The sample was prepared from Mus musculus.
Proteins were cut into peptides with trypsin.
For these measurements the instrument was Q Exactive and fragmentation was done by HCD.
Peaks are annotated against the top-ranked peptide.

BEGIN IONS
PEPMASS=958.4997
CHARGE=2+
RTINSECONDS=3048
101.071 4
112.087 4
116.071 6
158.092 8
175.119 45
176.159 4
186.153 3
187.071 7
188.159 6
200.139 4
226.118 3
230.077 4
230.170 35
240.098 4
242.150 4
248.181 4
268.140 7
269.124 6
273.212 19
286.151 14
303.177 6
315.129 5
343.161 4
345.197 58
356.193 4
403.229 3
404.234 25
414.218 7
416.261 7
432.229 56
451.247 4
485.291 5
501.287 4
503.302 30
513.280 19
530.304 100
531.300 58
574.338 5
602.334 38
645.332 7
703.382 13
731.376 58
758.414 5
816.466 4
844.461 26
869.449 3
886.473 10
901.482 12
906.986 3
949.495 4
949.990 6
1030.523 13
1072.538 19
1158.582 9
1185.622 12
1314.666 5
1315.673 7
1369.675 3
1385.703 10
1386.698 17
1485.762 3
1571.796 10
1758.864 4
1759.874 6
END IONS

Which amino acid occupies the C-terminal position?
Arginine [R].

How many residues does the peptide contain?
15 residues.

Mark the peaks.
{"101.071": "Q immonium", "112.087": "R-NH3 immonium", "158.092": "y1-NH3", "175.119": "y1", "187.071": "int. GE", "230.077": "int. DN", "230.170": "whole tag", "242.150": "int. QI", "286.151": "y2-NH3", "303.177": "y2", "315.129": "int. GEQ", "343.161": "int. IDN", "345.197": "b1", "356.193": "int. NLQ", "404.234": "a2", "414.218": "b2-H2O", "416.261": "y3", "432.229": "b2", "503.302": "a3", "530.304": "y4", "531.300": "b3", "574.338": "a4", "602.334": "b4", "645.332": "y5", "703.382": "a5", "731.376": "b5", "758.414": "y6", "816.466": "a6", "844.461": "b6", "869.449": "y7-NH3", "886.473": "y7", "901.482": "b7", "949.495": "p-H2O 2+", "949.990": "p-NH3 2+", "1030.523": "b8", "1072.538": "y9", "1158.582": "b9", "1185.622": "y10", "1314.666": "y11", "1315.673": "y11 iso1", "1369.675": "b11-NH3", "1385.703": "y12", "1386.698": "b11", "1571.796": "y14"}

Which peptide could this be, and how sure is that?
* [+229.1629]-DSVAELGEQIDNLQR	99%

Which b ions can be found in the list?
b1, b2, b3, b4, b5, b6, b7, b8, b9 and b11.

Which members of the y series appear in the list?
y1, y2, y3, y4, y5, y6, y7, y9, y10, y11, y12 and y14.

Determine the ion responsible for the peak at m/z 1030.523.
Ion b8 is the peak at m/z 1030.523: the first 8 residues (DSVAELGE), charge 1+.

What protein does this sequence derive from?
Myosin-2 (Myh2, G3UW82), residues 1205 to 1219; the same sequence is also encoded elsewhere (other genes: 5).